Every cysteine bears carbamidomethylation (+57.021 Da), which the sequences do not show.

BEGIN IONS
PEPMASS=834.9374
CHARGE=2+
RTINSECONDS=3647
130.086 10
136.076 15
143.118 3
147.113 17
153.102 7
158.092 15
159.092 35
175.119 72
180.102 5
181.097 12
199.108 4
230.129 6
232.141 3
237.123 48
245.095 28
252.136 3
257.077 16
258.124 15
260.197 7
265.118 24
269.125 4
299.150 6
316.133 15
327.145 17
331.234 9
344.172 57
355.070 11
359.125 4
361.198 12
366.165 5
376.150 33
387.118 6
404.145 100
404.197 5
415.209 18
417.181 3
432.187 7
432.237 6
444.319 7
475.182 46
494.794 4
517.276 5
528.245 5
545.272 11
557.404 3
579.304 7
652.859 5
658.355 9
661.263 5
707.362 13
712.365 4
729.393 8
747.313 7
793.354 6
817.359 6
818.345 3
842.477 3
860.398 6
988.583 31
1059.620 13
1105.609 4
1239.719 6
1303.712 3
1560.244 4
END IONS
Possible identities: {"TYTPM(ox)APGNYLIAIK": "confident"}
Molecular formula: C77H121N17O22S
Error: +0.6 ppm
Intensity explained: 29%
Cleavages seen: 9 of 14
Source protein: Filamin-C (FLNC, Q14315)
Location: 2562-2576
Taxon: Homo sapiens
Peak assignments: 130.086 (y1-NH3), 136.076 (Y immonium), 147.113 (y1), 237.123 (a2), 260.197 (y2), 265.118 (b2), 269.125 (internal-PGN), 316.133 (internal-PM(ox)A), 331.234 (y3), 366.165 (b3), 417.181 (internal-TPM(ox)A), 432.187 (internal-PGNY), 444.319 (y4), 494.794 (y9++), 545.272 (internal-PGNYL), 557.404 (y5), 658.355 (internal-PGNYLI), 817.359 (b8-H2O), 988.583 (y9), 1059.620 (y10), 1239.719 (y12-CH4SO), 1303.712 (y12)

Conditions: The sample was taken from Homo sapiens. Experimental condition: clinical group: histologically normal; time: fetal; material: heart; extract: SDS-PAGE gel protein fractionation; method: gel fractionation, LTQ Orbitrap Velos; fraction: 22. Precursor fragmentation: HCD.